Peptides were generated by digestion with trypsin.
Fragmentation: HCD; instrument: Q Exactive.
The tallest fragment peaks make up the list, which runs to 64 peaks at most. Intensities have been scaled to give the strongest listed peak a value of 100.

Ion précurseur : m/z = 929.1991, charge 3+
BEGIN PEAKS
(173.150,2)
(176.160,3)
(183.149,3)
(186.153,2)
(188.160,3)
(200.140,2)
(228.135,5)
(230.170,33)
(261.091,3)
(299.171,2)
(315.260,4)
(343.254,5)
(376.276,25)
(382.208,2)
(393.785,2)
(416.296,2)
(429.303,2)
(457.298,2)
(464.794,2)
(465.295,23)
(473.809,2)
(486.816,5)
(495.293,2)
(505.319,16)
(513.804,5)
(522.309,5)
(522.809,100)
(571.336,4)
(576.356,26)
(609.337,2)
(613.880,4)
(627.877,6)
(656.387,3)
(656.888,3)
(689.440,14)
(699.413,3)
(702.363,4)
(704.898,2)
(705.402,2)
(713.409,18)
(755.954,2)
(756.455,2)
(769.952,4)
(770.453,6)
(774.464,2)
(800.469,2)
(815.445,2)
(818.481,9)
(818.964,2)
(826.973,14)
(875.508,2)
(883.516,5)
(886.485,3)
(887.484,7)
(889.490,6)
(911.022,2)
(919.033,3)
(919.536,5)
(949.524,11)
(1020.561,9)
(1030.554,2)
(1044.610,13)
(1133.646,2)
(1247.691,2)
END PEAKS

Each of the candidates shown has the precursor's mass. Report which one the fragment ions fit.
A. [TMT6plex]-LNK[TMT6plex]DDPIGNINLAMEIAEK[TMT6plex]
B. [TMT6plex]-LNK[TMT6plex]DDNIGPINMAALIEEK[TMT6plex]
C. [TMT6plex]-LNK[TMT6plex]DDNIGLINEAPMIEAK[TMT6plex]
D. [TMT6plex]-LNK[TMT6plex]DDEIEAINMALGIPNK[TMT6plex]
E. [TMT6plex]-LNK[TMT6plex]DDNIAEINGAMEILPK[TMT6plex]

It's A: [TMT6plex]-LNK[TMT6plex]DDPIGNINLAMEIAEK[TMT6plex].

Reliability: firm, 99%
Identified fragments: 376.28 y1+, 505.32 y2+, 576.36 y3+, 689.44 y4+, 818.48 y5+, 949.52 y6+, 1020.56 y7+, 1133.65 y8+, 1247.69 y9+, 343.25 b1+, 457.30 b2+, 465.30 b4++, 1044.61 b5+, 522.81 b5++, 571.34 b6++, 627.88 b7++, 656.39 b8++, 713.41 b9++, 769.95 b10++, 826.97 b11++, 883.52 b12++, 919.03 b13++, 800.47 y5-H2O+, 513.80 b5-H2O++, 704.90 b9-NH3++, 315.26 a1+, 429.30 a2+, 200.14 int. NI-CO, 228.14 int. NI, 261.09 int. ME, 299.17 int. NLA, 382.21 int. PIGN, 495.29 int. PIGNI, 609.34 int. PIGNIN, 702.36 int. NK[TMT6plex]DD, 230.17 tag ion, 656.89 b8++ M+1, 705.40 b9-NH3++ M+1, 770.45 b10++ M+1, 919.54 b13++ M+1